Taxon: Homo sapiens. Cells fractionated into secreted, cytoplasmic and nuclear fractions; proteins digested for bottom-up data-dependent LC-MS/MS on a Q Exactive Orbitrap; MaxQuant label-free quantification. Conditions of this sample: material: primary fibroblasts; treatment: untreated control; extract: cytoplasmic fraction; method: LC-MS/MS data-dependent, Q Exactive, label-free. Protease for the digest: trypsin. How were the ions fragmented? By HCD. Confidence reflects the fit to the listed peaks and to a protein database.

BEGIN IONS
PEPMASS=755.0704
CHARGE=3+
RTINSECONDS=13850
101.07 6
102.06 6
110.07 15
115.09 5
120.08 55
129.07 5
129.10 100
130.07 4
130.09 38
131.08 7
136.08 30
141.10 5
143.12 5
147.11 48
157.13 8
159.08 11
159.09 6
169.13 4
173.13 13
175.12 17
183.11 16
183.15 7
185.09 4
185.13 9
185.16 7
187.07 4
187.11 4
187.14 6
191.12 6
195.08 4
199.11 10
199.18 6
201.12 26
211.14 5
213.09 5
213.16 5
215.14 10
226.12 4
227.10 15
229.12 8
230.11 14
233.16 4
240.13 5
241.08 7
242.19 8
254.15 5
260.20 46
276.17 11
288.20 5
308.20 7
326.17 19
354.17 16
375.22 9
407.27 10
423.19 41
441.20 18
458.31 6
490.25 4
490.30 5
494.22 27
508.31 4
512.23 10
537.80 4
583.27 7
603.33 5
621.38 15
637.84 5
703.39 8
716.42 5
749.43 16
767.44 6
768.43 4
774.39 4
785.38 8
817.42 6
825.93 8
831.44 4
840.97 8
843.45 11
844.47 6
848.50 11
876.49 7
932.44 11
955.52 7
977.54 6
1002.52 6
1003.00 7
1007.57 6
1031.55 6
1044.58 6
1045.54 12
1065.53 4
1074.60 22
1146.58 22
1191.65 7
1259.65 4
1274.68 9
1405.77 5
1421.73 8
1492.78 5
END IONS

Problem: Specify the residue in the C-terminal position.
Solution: K, that is, lysine.

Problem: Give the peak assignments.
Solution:
- Imm-Q, 101.07
- Imm-E, 102.06
- Imm-F, 120.08
- y1-H2O, 129.10
- y1-NH3, 130.09
- y1, 147.11
- a2, 213.09
- int. SAA, 230.11
- b2, 241.08
- y2-H2O, 242.19
- y2, 260.20
- a3, 326.17
- b3, 354.17
- y3, 375.22
- b4-H2O, 423.19
- b4, 441.20
- y4, 490.25
- int. FKTL, 490.30
- b5-H2O, 494.22
- b5, 512.23
- b6, 583.27
- y5, 603.33
- y12^2, 703.39
- y6, 716.42
- y13^2, 767.44
- b14^2, 774.39
- y7, 831.44
- y14^2, 840.97
- y15^2, 876.49
- y17^2, 955.52
- b18^2, 1002.52
- y9, 1044.58
- y10, 1191.65
- b12-NH3, 1259.65
- y12, 1405.77

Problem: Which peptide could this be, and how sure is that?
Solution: (-17.03)-QEISAAFKTLFGRDLLDDLK
Match probability: 0.99
Alternatives: none close